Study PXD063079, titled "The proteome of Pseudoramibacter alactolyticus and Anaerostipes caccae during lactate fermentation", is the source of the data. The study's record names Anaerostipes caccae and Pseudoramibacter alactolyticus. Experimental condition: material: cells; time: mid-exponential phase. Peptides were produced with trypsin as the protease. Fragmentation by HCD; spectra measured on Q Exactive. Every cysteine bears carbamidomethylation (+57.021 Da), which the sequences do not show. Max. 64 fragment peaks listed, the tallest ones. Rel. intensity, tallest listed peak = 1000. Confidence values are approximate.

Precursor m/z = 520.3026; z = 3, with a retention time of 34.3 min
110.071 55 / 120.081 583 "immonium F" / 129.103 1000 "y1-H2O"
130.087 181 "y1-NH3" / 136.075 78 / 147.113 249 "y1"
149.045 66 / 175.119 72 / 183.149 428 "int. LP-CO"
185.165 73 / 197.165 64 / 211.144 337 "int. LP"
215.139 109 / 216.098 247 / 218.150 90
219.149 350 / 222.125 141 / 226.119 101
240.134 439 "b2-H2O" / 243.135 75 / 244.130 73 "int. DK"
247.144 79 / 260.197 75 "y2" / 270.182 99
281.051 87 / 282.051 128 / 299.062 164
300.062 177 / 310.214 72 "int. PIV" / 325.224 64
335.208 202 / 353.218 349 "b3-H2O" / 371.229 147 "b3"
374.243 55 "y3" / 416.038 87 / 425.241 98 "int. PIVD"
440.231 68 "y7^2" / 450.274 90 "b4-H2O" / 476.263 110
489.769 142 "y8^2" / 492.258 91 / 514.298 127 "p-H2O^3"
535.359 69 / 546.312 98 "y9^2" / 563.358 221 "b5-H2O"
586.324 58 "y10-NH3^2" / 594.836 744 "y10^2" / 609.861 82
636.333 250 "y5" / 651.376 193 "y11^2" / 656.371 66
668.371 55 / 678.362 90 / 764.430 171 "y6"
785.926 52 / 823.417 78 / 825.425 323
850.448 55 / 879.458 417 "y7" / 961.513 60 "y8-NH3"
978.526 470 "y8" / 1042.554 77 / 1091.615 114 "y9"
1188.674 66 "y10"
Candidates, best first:
1) EKLPIVDKDFNLK, almost certain
Modifications: none | Precursor mass error: +6.0 ppm | Explained intensity: 66% | Protein match: Inosine-5'-monophosphate dehydrogenase (guaB, B0MGB3) | Organism: Anaerostipes caccae | Measured neutral mass: 1557.886 Da | Residues whose order the peaks leave open: E1-K2, D9-F10